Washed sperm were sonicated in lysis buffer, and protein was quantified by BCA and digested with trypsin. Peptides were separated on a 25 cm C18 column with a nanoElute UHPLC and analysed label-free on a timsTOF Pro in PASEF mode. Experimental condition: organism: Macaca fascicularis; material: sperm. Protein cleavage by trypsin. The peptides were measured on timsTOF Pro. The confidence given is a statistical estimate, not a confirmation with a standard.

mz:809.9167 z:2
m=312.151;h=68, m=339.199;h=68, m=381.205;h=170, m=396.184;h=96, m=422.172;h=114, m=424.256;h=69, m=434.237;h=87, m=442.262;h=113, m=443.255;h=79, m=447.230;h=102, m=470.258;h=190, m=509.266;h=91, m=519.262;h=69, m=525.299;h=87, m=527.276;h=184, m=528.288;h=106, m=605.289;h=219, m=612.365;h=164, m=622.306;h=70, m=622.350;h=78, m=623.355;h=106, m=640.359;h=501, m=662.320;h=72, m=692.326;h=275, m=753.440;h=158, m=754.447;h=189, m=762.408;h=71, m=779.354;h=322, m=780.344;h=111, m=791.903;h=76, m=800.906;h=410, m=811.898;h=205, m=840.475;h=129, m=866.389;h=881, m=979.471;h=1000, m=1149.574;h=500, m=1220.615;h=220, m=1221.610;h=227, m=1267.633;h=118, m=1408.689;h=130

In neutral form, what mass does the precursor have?
1617.819 Da; that is (m/z − 1.00728) times 2.

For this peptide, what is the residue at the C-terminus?
Arginine [R].

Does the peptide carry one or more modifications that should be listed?
No, nothing to report.

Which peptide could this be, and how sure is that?
PLSTAGILSSSSAASNR
Reliability: 99%

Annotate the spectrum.
381.205  b4-H2O
442.262  a5
447.230  y4
470.258  b5
509.266  b6-H2O
527.276  b6
605.289  y6
612.365  a7
622.350  b7-H2O
640.359  b7
692.326  y7
753.440  b8
779.354  y8
800.906  precursor-H2O^2
840.475  b9
866.389  y9
979.471  y10
1149.574  y12
1220.615  y13
1221.610  y13+i
1408.689  y15

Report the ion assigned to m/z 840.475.
Assignment for m/z 840.475: b9, i.e. the first 9 residues (PLSTAGILS), charge 1+.